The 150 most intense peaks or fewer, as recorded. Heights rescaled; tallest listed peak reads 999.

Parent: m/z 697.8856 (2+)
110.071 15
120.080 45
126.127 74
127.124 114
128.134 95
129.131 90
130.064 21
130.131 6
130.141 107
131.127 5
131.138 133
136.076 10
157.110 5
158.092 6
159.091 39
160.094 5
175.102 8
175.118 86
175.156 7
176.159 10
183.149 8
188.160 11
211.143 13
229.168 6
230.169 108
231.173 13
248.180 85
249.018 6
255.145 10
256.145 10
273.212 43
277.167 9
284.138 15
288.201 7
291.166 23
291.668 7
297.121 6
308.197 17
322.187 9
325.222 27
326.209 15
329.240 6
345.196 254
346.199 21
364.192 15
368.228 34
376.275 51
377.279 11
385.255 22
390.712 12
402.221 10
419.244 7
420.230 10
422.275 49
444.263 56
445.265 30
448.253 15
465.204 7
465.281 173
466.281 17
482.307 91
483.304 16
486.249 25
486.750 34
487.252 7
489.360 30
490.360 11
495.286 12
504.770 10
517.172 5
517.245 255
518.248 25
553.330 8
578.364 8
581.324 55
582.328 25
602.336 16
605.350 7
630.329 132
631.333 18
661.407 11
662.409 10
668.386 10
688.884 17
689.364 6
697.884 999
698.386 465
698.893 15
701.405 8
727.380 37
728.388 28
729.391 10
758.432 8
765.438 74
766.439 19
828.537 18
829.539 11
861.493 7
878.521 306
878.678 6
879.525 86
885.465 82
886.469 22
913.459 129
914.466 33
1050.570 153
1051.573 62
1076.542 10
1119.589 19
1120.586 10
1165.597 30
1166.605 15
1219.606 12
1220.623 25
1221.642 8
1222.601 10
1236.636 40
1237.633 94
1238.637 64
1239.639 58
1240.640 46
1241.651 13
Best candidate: [+229.1629]-N[+0.9840]GDLPWPPLR (prob. 99%)
PTMs: a TMT 6/10/11-plex tag on the N-terminus and deamidation on N1
Formula: C62[13C]4H100N15[15N]O17
Calculated monoisotopic mass: 1393.7557 Da
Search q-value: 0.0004
Measured neutral mass: 1393.757 Da
Explained peaks: 175.118 y(1) | 288.201 y(2) | 385.255 y(3) | 482.307 y(4) | 668.386 y(5) | 765.438 y(6) | 878.521 y(7) | 1050.570 y(9) | 345.196 b(1) | 402.221 b(2) | 517.245 b(3) | 630.329 b(4) | 727.380 b(5) | 913.459 b(6) | 157.110 y(1)-H2O | 158.092 y(1)-NH3 | 368.228 y(3)-NH3 | 465.281 y(4)-NH3 | 861.493 y(7)-NH3 | 602.336 a(4) | 885.465 a(6) | 688.884 precursor-H2O^2 | 689.364 precursor-NH3^2 | 697.884 precursor^2 | 183.149 int(LP-CO) | 211.143 int(LP) | 256.145 int(PW-CO) | 284.138 int(PW) | 308.197 int(PPL) | 159.091 imm. W | 230.169 tag ion | 126.127 reporter | 127.124 reporter | 128.134 reporter | 129.131 reporter | 130.131 reporter | 130.141 reporter | 131.138 reporter | 160.094 imm. W iso1 | 231.173 tag ion iso1 | 346.199 b(1) iso1 | 466.281 y(4)-NH3 iso1 | 518.248 b(3) iso1 | 631.333 b(4) iso1 | 698.386 precursor^2 iso1 | 698.893 precursor^2 iso2 | 728.388 b(5) iso1 | 729.391 b(5) iso2 | 766.439 y(6) iso1 | 879.525 y(7) iso1 | 886.469 a(6) iso1 | 914.466 b(6) iso1 | 1051.573 y(9) iso1

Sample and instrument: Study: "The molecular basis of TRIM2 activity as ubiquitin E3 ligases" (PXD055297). Species listed for the study: Homo sapiens and Mus musculus. Recorded for this sample: method: TMT isobaric labelling, high pH reversed-phase fractionation, nanoLC-MS/MS DDA; fraction: fraction 11. Digestion was done with trypsin. Fragmentation | HCD.